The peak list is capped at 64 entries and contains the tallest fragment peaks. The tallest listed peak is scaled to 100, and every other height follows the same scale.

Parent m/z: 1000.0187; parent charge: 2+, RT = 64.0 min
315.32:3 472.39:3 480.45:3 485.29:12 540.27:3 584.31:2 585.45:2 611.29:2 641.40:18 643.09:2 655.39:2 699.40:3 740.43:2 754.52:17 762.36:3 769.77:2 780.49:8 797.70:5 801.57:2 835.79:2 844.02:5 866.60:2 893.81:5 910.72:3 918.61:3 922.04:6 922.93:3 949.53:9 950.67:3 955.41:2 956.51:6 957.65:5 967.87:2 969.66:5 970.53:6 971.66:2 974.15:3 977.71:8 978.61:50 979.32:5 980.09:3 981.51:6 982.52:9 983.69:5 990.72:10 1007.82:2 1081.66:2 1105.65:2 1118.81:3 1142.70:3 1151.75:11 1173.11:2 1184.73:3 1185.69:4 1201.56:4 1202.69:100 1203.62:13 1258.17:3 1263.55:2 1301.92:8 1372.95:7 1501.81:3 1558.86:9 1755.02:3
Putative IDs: {"(+43.01)-LGVKGEAVPGVSYNFQYK": "85%"}
PTMs: carbamylation on the N-terminus; Elemental formula: C92H139N23O27; Theoretical neutral mass: 1998.0211 Da; Backbone bonds with an ion: 9 of 17; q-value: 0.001; Protein: Porin (BAE27_08655, A0A1E7YM41); Residues: 63-80; Protein's organism: Acidithiobacillus caldus; Observed mass: 1998.023 Da; Residues the ladder does not order: L1-G2, V3-K4, G10-V11, S12-Y13, N14-K18
Peak annotations:
315.32 3 none
472.39 3 none
480.45 3 b5-H2O
485.29 12 none
540.27 3 none
584.31 2 none
585.45 2 none
611.29 2 none
641.40 18 none
643.09 2 none
655.39 2 none
699.40 3 y5
740.43 2 none
754.52 17 none
762.36 3 none
769.77 2 none
780.49 8 b8-NH3
797.70 5 b8
801.57 2 none
835.79 2 none
844.02 5 none
866.60 2 none
893.81 5 y16++
910.72 3 none
918.61 3 none
922.04 6 none
922.93 3 none
949.53 9 y7
950.67 3 y7 isotope
955.41 2 none
956.51 6 none
957.65 5 none
967.87 2 none
969.66 5 none
970.53 6 none
971.66 2 none
974.15 3 none
977.71 8 none
978.61 50 none
979.32 5 none
980.09 3 none
981.51 6 none
982.52 9 none
983.69 5 none
990.72 10 precursor-H2O++
1007.82 2 none
1081.66 2 none
1105.65 2 y9
1118.81 3 none
1142.70 3 none
1151.75 11 none
1173.11 2 none
1184.73 3 y10-H2O
1185.69 4 y10-NH3
1201.56 4 none
1202.69 100 y10
1203.62 13 y10 isotope
1258.17 3 none
1263.55 2 none
1301.92 8 y11
1372.95 7 y12
1501.81 3 y13
1558.86 9 y14
1755.02 3 none

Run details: Sample species: Acidithiobacillus caldus. Sample conditions: strain: DSM 8584; genome: GCF_000175575.2; setting: axenic continuous culture, 38 °C; medium: Mackintosh basal salt medium with 5 mM potassium tetrathionate, pH 2.0. Digestion of the proteins employed trypsin. The spectra come from LTQ Orbitrap Elite, and fragmentation was by CID. Fragment tolerance: 0.5 m/z.